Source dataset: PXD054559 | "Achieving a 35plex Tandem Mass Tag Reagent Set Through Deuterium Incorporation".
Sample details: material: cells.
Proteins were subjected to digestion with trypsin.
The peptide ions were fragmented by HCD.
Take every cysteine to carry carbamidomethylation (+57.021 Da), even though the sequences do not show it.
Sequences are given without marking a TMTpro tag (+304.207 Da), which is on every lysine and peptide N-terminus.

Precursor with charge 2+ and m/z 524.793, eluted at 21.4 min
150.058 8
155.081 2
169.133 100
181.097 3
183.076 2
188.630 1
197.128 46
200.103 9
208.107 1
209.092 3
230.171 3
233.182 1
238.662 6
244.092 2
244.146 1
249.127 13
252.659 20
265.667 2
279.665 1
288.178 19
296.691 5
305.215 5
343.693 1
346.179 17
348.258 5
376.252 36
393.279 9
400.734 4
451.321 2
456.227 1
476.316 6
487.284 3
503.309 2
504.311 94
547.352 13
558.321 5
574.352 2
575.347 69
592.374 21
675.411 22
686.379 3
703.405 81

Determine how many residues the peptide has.
Residues: 7.

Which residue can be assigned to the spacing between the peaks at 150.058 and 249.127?
The spacing of 99.069 matches valine (V), whose residue mass is 99.068.

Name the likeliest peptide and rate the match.
AQAQPVM (prob. 99%)

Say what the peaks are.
[(150.058, "y1"), (169.133, "internal PV-CO"), (197.128, "internal PV"), (200.103, "internal QA"), (249.127, "y2"), (305.215, "tag ion"), (346.179, "y3"), (348.258, "a1"), (376.252, "b1"), (456.227, "y4-H2O"), (476.316, "a2"), (487.284, "b2-NH3"), (504.311, "b2"), (547.352, "a3"), (558.321, "b3-NH3"), (575.347, "b3"), (675.411, "a4"), (686.379, "b4-NH3"), (703.405, "b4")]

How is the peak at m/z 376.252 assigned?
At m/z 376.252: b1, corresponding to the first residue (A), charge 1+.

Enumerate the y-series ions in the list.
y1, y2 and y3.